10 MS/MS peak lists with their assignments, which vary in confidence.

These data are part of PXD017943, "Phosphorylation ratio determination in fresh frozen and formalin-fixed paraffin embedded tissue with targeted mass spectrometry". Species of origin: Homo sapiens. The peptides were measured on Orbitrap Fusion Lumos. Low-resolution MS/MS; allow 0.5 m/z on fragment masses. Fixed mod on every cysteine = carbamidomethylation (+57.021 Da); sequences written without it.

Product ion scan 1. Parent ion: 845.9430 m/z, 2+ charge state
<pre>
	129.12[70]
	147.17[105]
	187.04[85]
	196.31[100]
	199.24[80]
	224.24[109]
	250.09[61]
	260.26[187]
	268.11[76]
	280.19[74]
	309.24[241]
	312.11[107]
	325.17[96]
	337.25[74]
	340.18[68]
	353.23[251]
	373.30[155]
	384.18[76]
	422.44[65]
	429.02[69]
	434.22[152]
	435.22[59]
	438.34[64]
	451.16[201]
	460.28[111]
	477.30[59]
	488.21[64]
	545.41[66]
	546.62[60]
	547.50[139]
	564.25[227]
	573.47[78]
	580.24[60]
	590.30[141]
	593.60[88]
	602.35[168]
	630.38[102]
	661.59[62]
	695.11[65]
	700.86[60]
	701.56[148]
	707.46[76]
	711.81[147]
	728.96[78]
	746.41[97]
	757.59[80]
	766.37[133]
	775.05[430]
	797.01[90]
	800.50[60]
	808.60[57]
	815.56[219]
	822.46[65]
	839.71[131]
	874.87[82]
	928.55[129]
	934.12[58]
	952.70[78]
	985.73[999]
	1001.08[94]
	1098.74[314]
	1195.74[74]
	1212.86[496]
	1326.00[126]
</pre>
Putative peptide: TS[Phospho]PINLGLNVNDLLK - fairly confident, 95%
Elemental formula: C71H124N19O26P; Species: Homo sapiens; Neutral mass: 1689.871 Da; Stretches of unproven order: T1-P3
What each peak is: 129.12: y1-H2O | 147.17: y1 | 260.26: y2 | 268.11: b3-H3PO4 | 373.30: y3 | 451.16: a4 | 488.21: y4 | 602.35: y5 | 701.56: y6 | 746.41: b7-NH3 | 797.01: parent-H3PO4++ | 815.56: y7 | 928.55: y8 | 985.73: y9 | 1098.74: y10 | 1195.74: y11-NH3 | 1212.86: y11 | 1326.00: y12

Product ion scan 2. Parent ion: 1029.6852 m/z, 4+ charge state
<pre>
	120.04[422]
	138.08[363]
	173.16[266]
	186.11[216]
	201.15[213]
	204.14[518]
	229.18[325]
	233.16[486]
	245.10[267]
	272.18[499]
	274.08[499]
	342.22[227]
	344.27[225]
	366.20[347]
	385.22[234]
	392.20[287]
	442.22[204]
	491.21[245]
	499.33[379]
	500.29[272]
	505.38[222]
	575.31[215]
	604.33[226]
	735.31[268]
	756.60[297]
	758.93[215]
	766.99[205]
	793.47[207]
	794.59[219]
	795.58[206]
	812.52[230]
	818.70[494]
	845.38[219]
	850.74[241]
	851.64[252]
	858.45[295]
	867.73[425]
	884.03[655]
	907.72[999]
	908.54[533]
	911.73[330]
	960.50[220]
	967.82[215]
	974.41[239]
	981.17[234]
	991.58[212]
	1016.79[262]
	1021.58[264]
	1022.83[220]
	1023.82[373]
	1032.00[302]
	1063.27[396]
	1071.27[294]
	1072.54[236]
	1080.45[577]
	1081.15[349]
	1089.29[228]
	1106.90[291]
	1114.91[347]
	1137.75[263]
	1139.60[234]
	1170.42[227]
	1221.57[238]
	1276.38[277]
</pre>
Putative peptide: IFDEVMGCFSDS[Phospho]PPQS[Phospho]PTFPEAGHTSLYDEDKVPR - leaning, 65%; IFDEVMGCFS[Phospho]DSPPQS[Phospho]PTFPEAGHTSLYDEDKVPR - doubtful, 20%; IFDEVMGCFS[Phospho]DS[Phospho]PPQSPTFPEAGHTSLYDEDKVPR - doubtful, 5%; IFDEVMGCFSDS[Phospho]PPQSPT[Phospho]FPEAGHTSLYDEDKVPR - doubtful, 5%
These differ only in where the modification sits.
Species: Homo sapiens; Neutral mass: 4114.712 Da
What each peak is (first sequence): 120.04: immonium F | 186.11: y3++ | 233.16: a2 | 272.18: y2 | 499.33: y4 | 505.38: b4 | 604.33: b5 | 735.31: b6 | 758.93: y13++ | 794.59: y14++ | 818.70: y21+++ or y22-H3PO4+++ | 858.45: y7 | 907.72: y16++ | 981.17: y17++ | 1021.58: y8 | 1080.45: y19++ | 1221.57: y10 | 1276.38: y22++

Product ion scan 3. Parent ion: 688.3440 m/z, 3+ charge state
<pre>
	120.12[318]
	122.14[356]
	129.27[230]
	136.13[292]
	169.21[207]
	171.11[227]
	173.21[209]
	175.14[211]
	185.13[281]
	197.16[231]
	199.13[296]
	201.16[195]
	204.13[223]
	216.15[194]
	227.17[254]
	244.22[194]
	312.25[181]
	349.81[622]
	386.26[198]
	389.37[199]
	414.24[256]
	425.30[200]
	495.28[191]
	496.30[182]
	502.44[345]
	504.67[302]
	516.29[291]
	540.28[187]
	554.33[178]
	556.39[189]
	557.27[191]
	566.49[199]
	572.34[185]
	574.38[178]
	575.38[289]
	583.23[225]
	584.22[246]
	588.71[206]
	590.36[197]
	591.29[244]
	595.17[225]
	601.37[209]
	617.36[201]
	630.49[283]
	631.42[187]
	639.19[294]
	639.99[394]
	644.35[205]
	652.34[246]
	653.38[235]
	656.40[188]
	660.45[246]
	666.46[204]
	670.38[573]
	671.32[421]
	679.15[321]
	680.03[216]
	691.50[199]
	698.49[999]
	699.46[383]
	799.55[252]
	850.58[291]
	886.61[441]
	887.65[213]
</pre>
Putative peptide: DGAGLGLSGGS[Phospho]PGASTPVLLTR - fairly confident, 90%; DGAGLGLS[Phospho]GGSPGASTPVLLTR - doubtful, 5%
These differ only in where the modification sits.
Elemental formula: C84H144N25O33P; Species: Homo sapiens; Neutral mass: 2062.010 Da; Stretches of unproven order: D1-A3, G4-L5, G6-G10, S11-A14, L20-T21
What each peak is (first sequence): 175.14: y1 | 216.15: a3 | 244.22: b3 | 349.81: y6++ | 386.26: a5 | 389.37: y3 | 414.24: b5 | 502.44: y4 | 504.67: b13-H3PO4++ | 516.29: b12-H2O++ | 540.28: b14-H3PO4++ | 556.39: y11++ or a7 | 601.37: y5 | 639.99: y12++ | 698.49: y6 | 699.46: y6 isotope | 799.55: y7 | 886.61: y8 | 887.65: y8 isotope

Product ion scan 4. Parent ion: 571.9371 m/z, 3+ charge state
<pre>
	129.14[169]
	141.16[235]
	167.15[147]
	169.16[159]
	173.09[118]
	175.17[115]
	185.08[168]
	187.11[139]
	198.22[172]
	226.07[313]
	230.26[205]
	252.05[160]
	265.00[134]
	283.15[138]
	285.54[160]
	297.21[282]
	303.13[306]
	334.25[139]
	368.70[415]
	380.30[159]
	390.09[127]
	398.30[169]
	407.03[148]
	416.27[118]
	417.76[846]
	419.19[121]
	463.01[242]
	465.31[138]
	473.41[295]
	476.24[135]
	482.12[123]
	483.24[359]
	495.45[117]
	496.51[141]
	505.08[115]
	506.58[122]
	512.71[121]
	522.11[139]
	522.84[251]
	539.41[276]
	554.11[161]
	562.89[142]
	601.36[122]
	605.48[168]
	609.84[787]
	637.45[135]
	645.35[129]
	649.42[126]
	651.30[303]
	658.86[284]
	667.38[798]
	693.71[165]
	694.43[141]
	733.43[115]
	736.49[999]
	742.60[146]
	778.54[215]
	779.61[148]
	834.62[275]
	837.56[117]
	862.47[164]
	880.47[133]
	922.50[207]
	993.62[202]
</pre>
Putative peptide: GATPAPQAGEPS[Phospho]PGLGAR - confident, 99%
Elemental formula: C69H113N22O27P; Species: Homo sapiens; Neutral mass: 1712.789 Da; Stretches of unproven order: G1-A2, P4-A5, Q7-E10, P11-P13, G16-A17
What each peak is: 129.14: b2 | 175.17: y1 | 230.26: b3 | 303.13: y3 | 380.30: b5-H2O | 398.30: b5 | 416.27: y4 | 417.76: y8++ | 473.41: y5 | 495.45: b6 | 539.41: parent-H3PO4+++ | 609.84: y13-H3PO4++ or y12++ | 658.86: y13++ | 694.43: b8 or y14++ | 733.43: b9-H2O | 736.49: y8-H3PO4 | 834.62: y8 | 862.47: b10-H2O | 880.47: b10 | 993.62: y11-H3PO4

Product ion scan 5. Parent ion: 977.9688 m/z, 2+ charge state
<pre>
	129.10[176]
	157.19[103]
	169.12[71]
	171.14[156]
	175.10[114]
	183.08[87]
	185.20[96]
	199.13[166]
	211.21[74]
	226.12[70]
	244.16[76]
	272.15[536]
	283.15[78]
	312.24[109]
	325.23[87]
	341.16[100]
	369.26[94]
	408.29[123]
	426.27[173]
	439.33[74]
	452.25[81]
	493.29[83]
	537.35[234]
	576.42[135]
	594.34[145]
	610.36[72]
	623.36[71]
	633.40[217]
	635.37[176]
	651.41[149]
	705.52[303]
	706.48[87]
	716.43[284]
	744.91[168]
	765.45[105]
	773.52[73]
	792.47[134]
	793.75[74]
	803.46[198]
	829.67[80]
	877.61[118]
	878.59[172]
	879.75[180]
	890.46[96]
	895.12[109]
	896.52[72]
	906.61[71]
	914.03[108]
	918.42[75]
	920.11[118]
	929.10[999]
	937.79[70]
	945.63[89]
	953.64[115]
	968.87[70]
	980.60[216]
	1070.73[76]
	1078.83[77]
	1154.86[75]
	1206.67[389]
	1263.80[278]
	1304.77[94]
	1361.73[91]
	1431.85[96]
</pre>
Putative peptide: TPLGGPAGPETSSPAPVS[Phospho]PR - confident, 99%
Elemental formula: C81H132N23O31P; Species: Homo sapiens; Neutral mass: 1953.923 Da; Stretches of unproven order: T1-P2, P6-A7, P9-E10, T11-S12, P14-A15, P16-V17
What each peak is: 157.19: y1-H2O | 171.14: a2 | 175.10: y1 | 199.13: b2 | 272.15: y2 | 312.24: b3 | 341.16: y3-H3PO4 | 369.26: b4 | 408.29: b5-H2O | 426.27: b5 | 439.33: y3 | 537.35: y5-H3PO4 | 576.42: b7-H2O | 594.34: b7 | 623.36: a8 | 633.40: b8-H2O | 635.37: y5 | 651.41: b8 | 705.52: y7-H3PO4 | 716.43: y15-H3PO4++ | 744.91: y16-H3PO4++ | 765.45: y15++ | 773.52: y17-H3PO4++ | 792.47: y8-H3PO4 | 803.46: y7 | 877.61: b10 | 878.59: y19-H3PO4++ | 890.46: y8 | 918.42: y19-H2O++ | 929.10: parent-H3PO4++ | 968.87: parent-H2O++ | 980.60: y10-H3PO4 | 1206.67: y12-H3PO4 | 1263.80: y13-H3PO4 | 1304.77: y12 | 1361.73: y13 | 1431.85: y15-H3PO4

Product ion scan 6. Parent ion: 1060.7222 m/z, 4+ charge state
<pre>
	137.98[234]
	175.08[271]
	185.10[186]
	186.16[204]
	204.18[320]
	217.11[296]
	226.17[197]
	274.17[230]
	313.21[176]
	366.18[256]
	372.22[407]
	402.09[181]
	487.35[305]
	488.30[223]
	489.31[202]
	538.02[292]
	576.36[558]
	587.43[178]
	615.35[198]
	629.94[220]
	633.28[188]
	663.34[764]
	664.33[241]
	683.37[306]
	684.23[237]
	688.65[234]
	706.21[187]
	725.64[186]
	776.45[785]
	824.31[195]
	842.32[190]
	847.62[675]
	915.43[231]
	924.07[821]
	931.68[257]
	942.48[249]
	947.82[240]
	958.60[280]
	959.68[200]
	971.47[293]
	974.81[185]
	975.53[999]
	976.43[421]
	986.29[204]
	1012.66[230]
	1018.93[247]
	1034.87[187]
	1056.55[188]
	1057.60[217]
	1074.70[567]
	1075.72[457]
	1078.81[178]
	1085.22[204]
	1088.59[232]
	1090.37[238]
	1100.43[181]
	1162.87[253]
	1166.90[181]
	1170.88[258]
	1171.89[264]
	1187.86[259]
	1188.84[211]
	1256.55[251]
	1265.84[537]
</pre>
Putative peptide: unknown
Neutral mass: 4238.860 Da

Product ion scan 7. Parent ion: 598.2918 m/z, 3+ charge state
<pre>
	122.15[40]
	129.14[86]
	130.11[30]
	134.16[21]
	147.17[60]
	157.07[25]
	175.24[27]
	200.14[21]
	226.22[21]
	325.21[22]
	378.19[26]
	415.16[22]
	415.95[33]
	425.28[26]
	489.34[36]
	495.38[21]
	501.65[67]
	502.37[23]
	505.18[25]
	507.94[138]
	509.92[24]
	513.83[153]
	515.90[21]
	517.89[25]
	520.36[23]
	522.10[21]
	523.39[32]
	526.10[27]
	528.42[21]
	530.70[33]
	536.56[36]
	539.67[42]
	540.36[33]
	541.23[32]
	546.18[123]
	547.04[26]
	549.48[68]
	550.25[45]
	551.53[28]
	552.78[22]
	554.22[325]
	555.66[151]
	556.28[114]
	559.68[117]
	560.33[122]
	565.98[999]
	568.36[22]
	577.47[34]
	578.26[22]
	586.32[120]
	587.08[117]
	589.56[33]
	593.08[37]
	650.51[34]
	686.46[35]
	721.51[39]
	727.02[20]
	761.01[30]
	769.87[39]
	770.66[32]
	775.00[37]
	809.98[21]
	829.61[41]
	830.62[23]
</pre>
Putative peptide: unassigned
Neutral mass: 1791.854 Da

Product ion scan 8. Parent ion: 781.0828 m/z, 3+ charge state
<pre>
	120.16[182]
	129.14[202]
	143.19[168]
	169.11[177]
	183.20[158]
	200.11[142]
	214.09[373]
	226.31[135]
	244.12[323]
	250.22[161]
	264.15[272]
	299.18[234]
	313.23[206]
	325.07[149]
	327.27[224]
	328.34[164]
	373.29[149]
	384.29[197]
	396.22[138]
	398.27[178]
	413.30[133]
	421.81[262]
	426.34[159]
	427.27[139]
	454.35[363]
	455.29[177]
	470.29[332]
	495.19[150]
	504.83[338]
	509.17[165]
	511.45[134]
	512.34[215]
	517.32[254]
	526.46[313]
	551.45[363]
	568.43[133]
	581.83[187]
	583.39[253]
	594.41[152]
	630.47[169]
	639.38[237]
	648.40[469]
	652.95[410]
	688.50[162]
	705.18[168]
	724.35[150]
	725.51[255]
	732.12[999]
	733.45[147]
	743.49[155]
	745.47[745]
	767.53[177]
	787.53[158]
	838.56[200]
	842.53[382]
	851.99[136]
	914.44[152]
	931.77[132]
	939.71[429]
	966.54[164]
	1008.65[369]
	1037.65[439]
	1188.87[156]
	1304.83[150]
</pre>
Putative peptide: AAALQALQAQAPTS[Phospho]PPPPPPPLK - fairly confident, 95%
Elemental formula: C104H170N27O32P; Species: Homo sapiens; Neutral mass: 2340.227 Da; Stretches of unproven order: Q5-A6, P12-S14, P20-K23
What each peak is: 129.14: y1-H2O | 143.19: b2 | 214.09: b3 | 327.27: b4 | 373.29: y7++ | 421.81: y8++ | 454.35: y4 | 470.29: y9++ | 504.83: y10-H3PO4++ | 526.46: b6 | 551.45: y5 | 630.47: y6-H2O | 639.38: b7 | 648.40: y6 | 652.95: y12++ or b14-H3PO4++ | 688.50: y13++ | 743.49: y14-H2O++ | 745.47: y7 | 767.53: b8 | 838.56: b9 | 842.53: y8 | 851.99: y16++ | 939.71: y9 | 966.54: b10 | 1037.65: b11 | 1304.83: y12 or b14-H3PO4

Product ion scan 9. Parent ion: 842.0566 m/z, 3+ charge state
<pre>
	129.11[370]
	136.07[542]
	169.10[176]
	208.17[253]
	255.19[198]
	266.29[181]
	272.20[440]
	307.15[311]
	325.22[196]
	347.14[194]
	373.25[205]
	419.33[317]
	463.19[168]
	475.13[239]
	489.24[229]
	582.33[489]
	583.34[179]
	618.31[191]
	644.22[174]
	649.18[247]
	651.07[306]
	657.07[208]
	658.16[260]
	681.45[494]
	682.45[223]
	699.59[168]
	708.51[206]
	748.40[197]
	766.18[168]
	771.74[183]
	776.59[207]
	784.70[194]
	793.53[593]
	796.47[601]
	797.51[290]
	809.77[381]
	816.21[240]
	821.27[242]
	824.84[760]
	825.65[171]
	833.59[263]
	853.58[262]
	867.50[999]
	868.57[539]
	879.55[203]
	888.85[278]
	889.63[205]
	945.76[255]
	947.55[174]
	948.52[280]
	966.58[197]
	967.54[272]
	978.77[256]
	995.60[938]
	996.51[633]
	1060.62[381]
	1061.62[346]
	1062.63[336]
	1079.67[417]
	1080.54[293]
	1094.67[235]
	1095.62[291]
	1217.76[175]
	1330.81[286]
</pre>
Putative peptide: LDDGHLNNSLSS[Phospho]PVQADVYFPR - fairly confident, 85%; LDDGHLNNSLS[Phospho]SPVQADVYFPR - doubtful, 10%
These differ only in where the modification sits.
Elemental formula: C107H163N30O39P; Species: Homo sapiens; Neutral mass: 2523.148 Da; Stretches of unproven order: L1-N8, S11-P13, P21-R22
What each peak is (first sequence): 136.07: immonium Y | 255.19: y2-NH3 | 272.20: y2 | 373.25: a4 | 419.33: y3 | 582.33: y4 | 583.34: y4 isotope | 618.31: b12-H3PO4++ | 681.45: y5 | 682.45: y5 isotope | 748.40: b7-NH3 | 796.47: y6 | 797.51: y6 isotope | 809.77: parent-H3PO4+++ | 816.21: b16-H3PO4++ | 867.50: y7 | 868.57: y7 isotope | 879.55: b8 | 948.52: b9-H2O | 966.58: b9 | 995.60: y8 | 996.51: y8 isotope | 1079.67: b10 | 1080.54: b10 isotope | 1094.67: y9

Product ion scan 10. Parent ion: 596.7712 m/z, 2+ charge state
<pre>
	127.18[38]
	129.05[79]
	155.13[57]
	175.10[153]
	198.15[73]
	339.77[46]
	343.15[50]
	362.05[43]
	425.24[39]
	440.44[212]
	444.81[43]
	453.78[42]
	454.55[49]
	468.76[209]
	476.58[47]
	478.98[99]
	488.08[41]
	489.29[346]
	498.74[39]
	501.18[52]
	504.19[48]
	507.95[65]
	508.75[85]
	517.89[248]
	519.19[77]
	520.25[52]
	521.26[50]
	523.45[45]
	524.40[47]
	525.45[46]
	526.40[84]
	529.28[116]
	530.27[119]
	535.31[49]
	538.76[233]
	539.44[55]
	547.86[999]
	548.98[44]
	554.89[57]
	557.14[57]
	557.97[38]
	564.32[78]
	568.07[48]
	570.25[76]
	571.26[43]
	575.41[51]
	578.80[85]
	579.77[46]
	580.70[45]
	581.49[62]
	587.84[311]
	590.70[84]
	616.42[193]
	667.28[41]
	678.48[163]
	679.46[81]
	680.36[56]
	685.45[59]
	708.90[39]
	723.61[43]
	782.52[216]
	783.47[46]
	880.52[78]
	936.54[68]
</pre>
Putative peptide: GTGPPS[Phospho]PTKDR - confident, 98%
Elemental formula: C46H78N15O20P; Species: Homo sapiens; Neutral mass: 1191.528 Da; Stretches of unproven order: G1-T2, P5-S6, P7-D10
What each peak is: 175.10: y1 | 198.15: b3-H2O | 440.44: y8-H3PO4++ | 468.76: y9-H3PO4++ | 489.29: y8++ | 508.75: y9-H2O++ | 517.89: y9++ | 547.86: parent-H3PO4++ | 587.84: parent-H2O++ | 616.42: y5 | 685.45: y6-H3PO4 | 782.52: y7-H3PO4 | 880.52: y7 | 936.54: y9-H3PO4